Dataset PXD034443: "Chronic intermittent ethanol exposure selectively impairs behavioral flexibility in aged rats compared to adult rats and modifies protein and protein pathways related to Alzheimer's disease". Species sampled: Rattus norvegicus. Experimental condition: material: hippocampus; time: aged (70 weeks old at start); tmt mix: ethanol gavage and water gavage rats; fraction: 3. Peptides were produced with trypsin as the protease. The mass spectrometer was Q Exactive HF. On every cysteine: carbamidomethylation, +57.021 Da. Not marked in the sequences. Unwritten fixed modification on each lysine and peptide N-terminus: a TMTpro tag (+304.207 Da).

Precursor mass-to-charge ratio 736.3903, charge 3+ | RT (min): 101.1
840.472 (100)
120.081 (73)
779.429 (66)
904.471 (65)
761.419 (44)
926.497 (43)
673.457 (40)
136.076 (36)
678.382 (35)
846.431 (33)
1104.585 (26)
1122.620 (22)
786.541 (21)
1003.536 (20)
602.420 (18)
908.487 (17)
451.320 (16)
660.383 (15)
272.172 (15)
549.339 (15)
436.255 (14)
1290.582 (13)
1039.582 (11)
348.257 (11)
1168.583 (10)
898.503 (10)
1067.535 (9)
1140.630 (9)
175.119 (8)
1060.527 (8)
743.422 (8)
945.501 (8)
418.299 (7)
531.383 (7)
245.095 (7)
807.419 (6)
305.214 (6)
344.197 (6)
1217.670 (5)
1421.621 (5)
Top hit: MLETFLTYPM(ox)FQIPR
Probability correct: 0.75
Neutral mass: 2206.149 Da
Assigned peaks:
120.081  immonium F
136.076  immonium Y
175.119  y1
245.095  internal-PM(ox)
272.172  y2
305.214  whole tag
436.255  b1
549.339  b2
660.383  y5
678.382  b3
743.422  y6-CH4SO
761.419  b4-H2O
779.429  b4
807.419  y6
840.472  y7-CH4SO
898.503  a5
904.471  y7
908.487  b5-H2O
926.497  b5
1003.536  y8-CH4SO
1039.582  b6
1067.535  y8
1104.585  y9-CH4SO
1122.620  b7-H2O
1140.630  b7
1168.583  y9
1217.670  y10-CH4SO